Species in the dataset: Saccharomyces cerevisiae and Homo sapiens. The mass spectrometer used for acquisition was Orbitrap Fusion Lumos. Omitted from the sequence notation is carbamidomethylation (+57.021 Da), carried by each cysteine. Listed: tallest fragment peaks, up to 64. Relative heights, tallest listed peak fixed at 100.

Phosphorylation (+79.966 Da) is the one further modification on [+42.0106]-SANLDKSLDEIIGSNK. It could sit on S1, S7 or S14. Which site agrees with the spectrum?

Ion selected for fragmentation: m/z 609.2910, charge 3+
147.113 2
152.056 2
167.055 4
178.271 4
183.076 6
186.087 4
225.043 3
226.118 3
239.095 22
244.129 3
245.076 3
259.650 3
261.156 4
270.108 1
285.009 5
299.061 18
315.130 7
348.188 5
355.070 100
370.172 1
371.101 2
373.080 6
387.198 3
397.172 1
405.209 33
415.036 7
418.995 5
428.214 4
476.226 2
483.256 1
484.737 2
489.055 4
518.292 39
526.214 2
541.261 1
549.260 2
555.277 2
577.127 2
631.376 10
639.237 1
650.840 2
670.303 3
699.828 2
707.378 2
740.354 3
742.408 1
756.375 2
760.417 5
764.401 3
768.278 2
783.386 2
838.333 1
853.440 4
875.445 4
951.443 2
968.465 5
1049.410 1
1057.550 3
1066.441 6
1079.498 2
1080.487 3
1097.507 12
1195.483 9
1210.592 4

It is on S7, making the peptide [+42.0106]-SANLDKS[+79.9663]LDEIIGSNK. The ions b3 at 315.130, b4 at 428.214 and y12(2+) at 699.828 fit S7 and not S1. Compatible with y4 at 405.209, y5 at 518.292 and y6 at 631.376: S7. Not compatible: S14.

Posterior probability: 99%
Interpreted peaks: 518.292 [y5], 405.209 [y4], 1097.507 [b10-H3PO4], 631.376 [y6], 1195.483 [b10], 315.130 [b3], 1066.441 [b9], 183.076 [b2-H2O], 760.417 [y7], 968.465 [b9-H3PO4], 348.188 [y3], 186.087 [int. AN], 853.440 [b8-H3PO4], 261.156 [y2], 1210.592 [b11-H3PO4], 875.445 [y8], 428.214 [b4], 740.354 [b7-H3PO4], 245.076 [int. DE], 244.129 [y2-NH3], 259.650 [y5(2+)], 1057.550 [y10-H3PO4], 387.198 [y4-H2O], 764.401 [y14-H3PO4(2+)], 650.840 [y12-H3PO4(2+)], 484.737 [b9-H3PO4(2+)], 699.828 [y12(2+)], 756.375 [y13(2+)], 549.260 [b10-H3PO4(2+)], 707.378 [y13-H3PO4(2+)], 526.214 [b5-NH3], 147.113 [y1], 742.408 [y7-H2O], 1049.410 [b9-NH3], 838.333 [b7]